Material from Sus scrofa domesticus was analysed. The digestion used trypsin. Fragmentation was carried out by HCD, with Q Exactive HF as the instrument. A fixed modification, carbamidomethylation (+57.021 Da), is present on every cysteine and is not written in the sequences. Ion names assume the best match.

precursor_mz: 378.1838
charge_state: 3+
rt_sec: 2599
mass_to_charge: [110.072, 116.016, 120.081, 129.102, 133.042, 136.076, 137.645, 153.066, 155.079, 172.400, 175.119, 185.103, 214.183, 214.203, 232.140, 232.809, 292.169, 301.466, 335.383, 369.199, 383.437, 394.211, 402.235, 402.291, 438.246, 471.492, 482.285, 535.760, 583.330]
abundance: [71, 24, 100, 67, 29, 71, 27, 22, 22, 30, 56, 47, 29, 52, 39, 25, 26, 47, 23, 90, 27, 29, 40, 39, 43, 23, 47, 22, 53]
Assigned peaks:
y1	175.12
y2	232.14
y3	369.20
y3++	185.10
y4	482.29
y5	583.33
y5++	292.17
y7++	394.21
a1	133.04
immonium H	110.07
immonium F	120.08
Peptide call: CNAGFTLHGR - fairly confident
Formula: C47H73N17O14S; Error: +4.6 ppm; Explained intensity: 48%; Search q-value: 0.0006; Precursor neutral mass: 1131.530 Da; Residues whose order the peaks leave open: C1-A3, G4-F5